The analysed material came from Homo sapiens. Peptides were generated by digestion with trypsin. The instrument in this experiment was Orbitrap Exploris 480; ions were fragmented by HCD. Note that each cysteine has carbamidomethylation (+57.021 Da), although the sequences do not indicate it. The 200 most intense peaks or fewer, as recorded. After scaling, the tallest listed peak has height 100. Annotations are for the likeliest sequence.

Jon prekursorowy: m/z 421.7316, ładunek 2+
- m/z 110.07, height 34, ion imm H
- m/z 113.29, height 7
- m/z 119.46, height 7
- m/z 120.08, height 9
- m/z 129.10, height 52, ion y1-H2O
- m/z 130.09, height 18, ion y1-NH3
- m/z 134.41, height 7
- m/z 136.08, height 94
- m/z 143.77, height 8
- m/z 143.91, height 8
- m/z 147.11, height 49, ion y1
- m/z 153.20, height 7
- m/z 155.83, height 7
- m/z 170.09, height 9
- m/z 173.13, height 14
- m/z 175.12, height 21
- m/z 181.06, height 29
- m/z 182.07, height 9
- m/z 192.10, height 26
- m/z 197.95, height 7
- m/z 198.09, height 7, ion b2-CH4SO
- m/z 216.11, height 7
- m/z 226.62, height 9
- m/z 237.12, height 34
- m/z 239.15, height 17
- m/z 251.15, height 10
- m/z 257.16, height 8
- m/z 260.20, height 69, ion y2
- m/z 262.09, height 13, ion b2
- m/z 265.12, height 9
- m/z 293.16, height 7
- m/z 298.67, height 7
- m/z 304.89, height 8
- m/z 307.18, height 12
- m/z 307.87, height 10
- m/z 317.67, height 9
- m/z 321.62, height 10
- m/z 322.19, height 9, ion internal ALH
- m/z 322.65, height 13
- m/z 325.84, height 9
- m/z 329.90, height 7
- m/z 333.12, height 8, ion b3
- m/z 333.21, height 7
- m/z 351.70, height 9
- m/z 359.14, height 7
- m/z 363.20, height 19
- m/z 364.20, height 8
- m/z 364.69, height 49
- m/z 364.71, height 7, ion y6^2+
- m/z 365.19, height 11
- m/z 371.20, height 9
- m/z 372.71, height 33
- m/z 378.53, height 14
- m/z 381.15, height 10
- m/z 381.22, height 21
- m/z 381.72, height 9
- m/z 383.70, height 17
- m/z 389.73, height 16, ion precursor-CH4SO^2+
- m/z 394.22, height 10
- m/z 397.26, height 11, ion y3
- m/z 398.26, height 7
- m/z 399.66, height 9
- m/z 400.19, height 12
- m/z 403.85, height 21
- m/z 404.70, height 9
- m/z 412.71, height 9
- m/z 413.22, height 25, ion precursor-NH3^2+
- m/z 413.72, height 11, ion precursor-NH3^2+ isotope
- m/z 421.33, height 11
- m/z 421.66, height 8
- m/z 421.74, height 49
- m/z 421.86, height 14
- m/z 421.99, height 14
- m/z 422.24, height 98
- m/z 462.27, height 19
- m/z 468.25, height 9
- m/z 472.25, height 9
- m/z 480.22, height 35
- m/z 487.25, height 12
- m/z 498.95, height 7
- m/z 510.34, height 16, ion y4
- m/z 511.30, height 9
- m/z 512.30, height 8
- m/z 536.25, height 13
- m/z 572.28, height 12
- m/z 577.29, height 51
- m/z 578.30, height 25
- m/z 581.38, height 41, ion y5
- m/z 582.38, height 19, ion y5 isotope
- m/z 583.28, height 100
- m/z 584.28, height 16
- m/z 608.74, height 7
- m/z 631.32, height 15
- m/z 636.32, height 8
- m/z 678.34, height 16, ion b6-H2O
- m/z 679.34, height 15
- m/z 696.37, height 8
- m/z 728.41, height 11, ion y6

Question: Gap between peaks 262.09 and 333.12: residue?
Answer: The observed gap, 71.03, agrees with the residue mass of alanine (A), 71.04.

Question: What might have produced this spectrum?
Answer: NM[Oxidation]ALHLK, probability 0.99

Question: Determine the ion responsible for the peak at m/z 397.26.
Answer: The ion y3 gives the peak at m/z 397.26; it corresponds to the last 3 residues (HLK), charge 1+.